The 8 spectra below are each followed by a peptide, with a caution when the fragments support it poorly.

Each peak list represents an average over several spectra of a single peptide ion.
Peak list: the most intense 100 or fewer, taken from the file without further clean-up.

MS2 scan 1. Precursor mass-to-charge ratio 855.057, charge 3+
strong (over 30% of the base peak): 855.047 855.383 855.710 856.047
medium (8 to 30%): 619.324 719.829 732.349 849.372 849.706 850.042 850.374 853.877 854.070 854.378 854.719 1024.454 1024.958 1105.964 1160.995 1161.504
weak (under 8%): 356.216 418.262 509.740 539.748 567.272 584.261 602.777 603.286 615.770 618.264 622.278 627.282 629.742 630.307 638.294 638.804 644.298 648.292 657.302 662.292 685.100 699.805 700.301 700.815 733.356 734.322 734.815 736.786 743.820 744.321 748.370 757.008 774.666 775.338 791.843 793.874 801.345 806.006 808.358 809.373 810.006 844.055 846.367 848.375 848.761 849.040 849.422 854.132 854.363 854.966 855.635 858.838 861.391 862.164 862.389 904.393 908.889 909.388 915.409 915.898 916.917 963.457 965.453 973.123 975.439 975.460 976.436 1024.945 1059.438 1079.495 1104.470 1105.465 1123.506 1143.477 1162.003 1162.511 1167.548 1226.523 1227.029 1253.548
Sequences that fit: {"IELC[+57.0215]LENHSGSASSDNTENSSLAK": "secure"}
Modified residues: carbamidomethylation on C4
Peaks accounted for:
- y4, 418.262
- y6, 619.324
- y7, 748.370
- y8, 849.422
- y9, 963.457
- y10++, 539.748
- y13++, 662.292
- y15++, 734.322
- y17++, 846.367
- y20++, 1024.454
- y21++, 1104.470
- y22++, 1160.995
- b3, 356.216
- b13++, 699.805
- y12-NH3++, 618.264
- b9-NH3, 1079.495
- b14-NH3++, 734.815
- b15-H2O++, 791.843
- p-H2O+++, 849.040
- p-NH3+++, 849.372
- p+++, 855.047
- p-NH3+++ iso1, 849.706
- p-NH3+++ iso2, 850.042
- p-NH3+++ iso3, 850.374
- p+++ iso1, 855.383
- p+++ iso2, 855.710
- p+++ iso3, 856.047
- y20++ iso1, 1024.945
- y20++ iso1, 1024.958
- y22++ iso1, 1161.504
- y22++ iso2, 1162.003
- y22++ iso3, 1162.511

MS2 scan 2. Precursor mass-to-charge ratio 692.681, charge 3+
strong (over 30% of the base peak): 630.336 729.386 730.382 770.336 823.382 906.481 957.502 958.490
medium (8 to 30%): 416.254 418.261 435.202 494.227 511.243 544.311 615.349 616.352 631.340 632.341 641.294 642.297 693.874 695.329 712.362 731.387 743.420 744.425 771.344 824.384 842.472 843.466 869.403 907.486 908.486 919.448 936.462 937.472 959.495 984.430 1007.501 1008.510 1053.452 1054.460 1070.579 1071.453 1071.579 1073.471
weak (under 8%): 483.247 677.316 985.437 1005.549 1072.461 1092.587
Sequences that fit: {"HIQDFEVDSVYIPDISAK": "secure"}
Modified residues: none
Peaks accounted for:
- y4, 418.261
- y6, 630.336
- y7, 743.420
- y8, 906.481
- y9, 1005.549
- y10, 1092.587
- b4, 494.227
- b5, 641.294
- b6, 770.336
- b7, 869.403
- b7++, 435.202
- b8, 984.430
- b9, 1071.453
- b9-H2O, 1053.452
- y6 iso1, 631.340
- y6 iso2, 632.341
- b5 iso1, 642.297
- y7 iso1, 744.425
- b6 iso1, 771.344
- y8 iso1, 907.486
- y8 iso2, 908.486
- b8 iso1, 985.437
- b9-H2O iso1, 1054.460
- b9 iso1, 1072.461
- b9 iso2, 1073.471

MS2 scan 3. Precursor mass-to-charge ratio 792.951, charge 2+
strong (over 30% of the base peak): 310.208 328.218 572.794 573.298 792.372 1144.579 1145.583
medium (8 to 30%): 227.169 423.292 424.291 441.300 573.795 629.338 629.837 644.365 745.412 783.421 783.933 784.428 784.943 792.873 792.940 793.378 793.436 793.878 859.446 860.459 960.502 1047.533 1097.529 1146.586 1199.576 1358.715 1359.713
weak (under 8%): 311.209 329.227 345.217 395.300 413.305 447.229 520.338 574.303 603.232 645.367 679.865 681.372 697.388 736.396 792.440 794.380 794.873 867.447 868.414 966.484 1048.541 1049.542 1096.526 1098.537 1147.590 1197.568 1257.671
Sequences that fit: {"IITLPSTNTIADGLR": "secure"}
Modified residues: none
Peaks accounted for:
- y3, 345.217
- y6, 644.365
- y7, 745.412
- y8, 859.446
- y9, 960.502
- y10, 1047.533
- y11, 1144.579
- y11++, 572.794
- y12, 1257.671
- y12++, 629.338
- y13, 1358.715
- y13++, 679.865
- y14++, 736.396
- b2, 227.169
- b3, 328.218
- b4, 441.300
- b3-H2O, 310.208
- b4-H2O, 423.292
- b5-H2O, 520.338
- a4, 413.305
- p-H2O++, 783.933
- p++, 792.940
- b3-H2O iso1, 311.209
- b3 iso1, 329.227
- b4-H2O iso1, 424.291
- y11++ iso1, 573.298
- y11++ iso2, 573.795
- y11++ iso3, 574.303
- y12++ iso1, 629.837
- y6 iso1, 645.367
- p-H2O++ iso1, 784.428
- p++ iso1, 793.436
- y8 iso1, 860.459
- y10 iso1, 1048.541
- y11 iso1, 1145.583
- y11 iso2, 1146.586
- y11 iso3, 1147.590
- y13 iso1, 1359.713

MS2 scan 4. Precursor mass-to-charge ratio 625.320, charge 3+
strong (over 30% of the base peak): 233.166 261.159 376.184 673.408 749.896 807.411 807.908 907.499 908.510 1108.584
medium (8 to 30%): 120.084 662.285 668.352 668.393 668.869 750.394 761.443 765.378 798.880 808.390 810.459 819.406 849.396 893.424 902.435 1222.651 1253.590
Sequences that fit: {"LFDYINSNPHLNAEVK": "secure"}
Modified residues: none
Peaks accounted for:
- y6, 673.408
- y7, 810.459
- y8, 907.499
- y10, 1108.584
- y11, 1222.651
- y12++, 668.352
- y13++, 749.896
- y14++, 807.411
- b2, 261.159
- b3, 376.184
- y14-NH3++, 798.880
- a2, 233.166
- Imm-F, 120.084
- y13++ iso1, 750.394
- y14++ iso1, 807.908
- y8 iso1, 908.510

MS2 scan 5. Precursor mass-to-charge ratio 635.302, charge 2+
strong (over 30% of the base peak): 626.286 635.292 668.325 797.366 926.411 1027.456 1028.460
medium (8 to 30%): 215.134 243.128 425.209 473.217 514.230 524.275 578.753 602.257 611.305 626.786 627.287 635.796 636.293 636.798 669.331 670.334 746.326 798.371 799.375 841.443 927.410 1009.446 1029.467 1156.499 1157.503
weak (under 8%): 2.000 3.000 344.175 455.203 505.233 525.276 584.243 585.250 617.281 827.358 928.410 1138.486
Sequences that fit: {"IETEEGSVSYR": "secure"}
Modified residues: none
Peaks accounted for:
- y3, 425.209
- y4, 524.275
- y5, 611.305
- y6, 668.325
- y7, 797.366
- y8, 926.411
- y9, 1027.456
- y9++, 514.230
- y10, 1156.499
- y10++, 578.753
- b2, 243.128
- b3, 344.175
- b4, 473.217
- b5, 602.257
- y9-H2O, 1009.446
- y9-H2O++, 505.233
- y10-H2O, 1138.486
- b4-H2O, 455.203
- b5-H2O, 584.243
- b8-H2O, 827.358
- a2, 215.134
- p-H2O++, 626.286
- p++, 635.292
- y4 iso1, 525.276
- b5-H2O iso1, 585.250
- p-H2O++ iso1, 626.786
- p-H2O++ iso2, 627.287
- p++ iso1, 635.796
- y6 iso1, 669.331
- y6 iso2, 670.334
- y7 iso1, 798.371
- y7 iso2, 799.375
- y8 iso1, 927.410
- y8 iso2, 928.410
- y9 iso1, 1028.460
- y9 iso2, 1029.467
- y10 iso1, 1157.503

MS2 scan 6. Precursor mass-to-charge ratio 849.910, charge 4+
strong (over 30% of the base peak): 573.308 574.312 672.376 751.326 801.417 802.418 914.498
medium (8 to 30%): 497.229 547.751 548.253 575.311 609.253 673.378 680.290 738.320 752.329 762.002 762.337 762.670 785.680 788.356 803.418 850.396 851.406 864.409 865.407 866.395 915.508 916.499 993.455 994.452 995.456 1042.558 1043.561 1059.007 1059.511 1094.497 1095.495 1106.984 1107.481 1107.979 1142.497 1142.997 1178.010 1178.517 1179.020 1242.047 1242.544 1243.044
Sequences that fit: {"HNDELAALETWDN[+0.9840]GKPYEQAAQIEVPMVAR": "favoured", "HNDELAALETWDNGKPYEQ[+0.9840]AAQIEVPMVAR": "outside chance"}
Peaks accounted for, assuming the first:
- y5, 573.308
- y6, 672.376
- y7, 801.417
- y8, 914.498
- y9, 1042.558
- y19++, 1059.007
- b5, 609.253
- b6, 680.290
- b7, 751.326
- b8, 864.409
- b9, 993.455
- b9++, 497.229
- b10, 1094.497
- b10++, 547.751
- b19++, 1106.984
- b19+++, 738.320
- b20++, 1142.497
- b20+++, 762.002
- b21++, 1178.010
- b21+++, 785.680
- b22++, 1242.047
- b10++ iso1, 548.253
- y5 iso1, 574.312
- y5 iso2, 575.311
- y6 iso1, 673.378
- b7 iso1, 752.329
- b20+++ iso1, 762.337
- b20+++ iso2, 762.670
- y7 iso1, 802.418
- y7 iso2, 803.418
- b8 iso1, 865.407
- y8 iso1, 915.508
- y8 iso2, 916.499
- b9 iso1, 994.452
- b9 iso2, 995.456
- y9 iso1, 1043.561
- y19++ iso1, 1059.511
- b10 iso1, 1095.495
- b19++ iso1, 1107.481
- b19++ iso2, 1107.979
- b20++ iso1, 1142.997
- b21++ iso1, 1178.517
- b21++ iso2, 1179.020
- b22++ iso1, 1242.544
- b22++ iso2, 1243.044

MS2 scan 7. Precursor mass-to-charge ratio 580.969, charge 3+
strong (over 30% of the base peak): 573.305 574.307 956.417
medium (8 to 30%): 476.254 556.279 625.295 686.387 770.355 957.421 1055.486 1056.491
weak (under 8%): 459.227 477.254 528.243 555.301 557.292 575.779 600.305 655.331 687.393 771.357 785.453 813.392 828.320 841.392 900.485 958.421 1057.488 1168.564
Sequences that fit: {"KPSGVADDADVLPPGFR": "probable"}
Modified residues: none
Peaks accounted for:
- y4, 476.254
- y5, 573.305
- y6, 686.387
- y7, 785.453
- y8, 900.485
- b7, 655.331
- b8, 770.355
- b9, 841.392
- b10, 956.417
- b11, 1055.486
- b11++, 528.243
- b12, 1168.564
- y4-NH3, 459.227
- y5-NH3, 556.279
- b12-H2O++, 575.779
- a9, 813.392
- y4 iso1, 477.254
- y5-NH3 iso1, 557.292
- y5 iso1, 574.307
- y6 iso1, 687.393
- b8 iso1, 771.357
- b10 iso1, 957.421
- b10 iso2, 958.421
- b11 iso1, 1056.491
- b11 iso2, 1057.488

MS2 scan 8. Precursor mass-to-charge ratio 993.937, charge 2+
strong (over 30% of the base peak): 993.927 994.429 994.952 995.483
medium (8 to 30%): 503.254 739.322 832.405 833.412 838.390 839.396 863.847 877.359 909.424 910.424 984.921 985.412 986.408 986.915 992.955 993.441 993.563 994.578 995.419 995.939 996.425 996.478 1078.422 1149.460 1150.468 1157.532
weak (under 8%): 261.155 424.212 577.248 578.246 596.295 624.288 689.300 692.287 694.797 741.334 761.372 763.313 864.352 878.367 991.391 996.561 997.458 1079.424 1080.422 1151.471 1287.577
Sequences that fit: {"IFYAEDVASNNADDTDAR": "secure"}
Modified residues: none
Peaks accounted for:
- y5, 577.248
- y6, 692.287
- y7, 763.313
- y8, 877.359
- y9, 991.391
- y10, 1078.422
- y11, 1149.460
- y16++, 863.847
- b2, 261.155
- b3, 424.212
- b5, 624.288
- b6, 739.322
- b7, 838.390
- b8, 909.424
- a5, 596.295
- p-H2O++, 984.921
- p-NH3++, 985.412
- p++, 993.927
- b7 iso1, 839.396
- y16++ iso1, 864.352
- y8 iso1, 878.367
- b8 iso1, 910.424
- p++ iso1, 994.429
- y10 iso1, 1079.424
- y10 iso2, 1080.422
- y11 iso1, 1150.468
- y11 iso2, 1151.471

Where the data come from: This sample is of Zea mays origin. The spectra were recorded with CID fragmentation.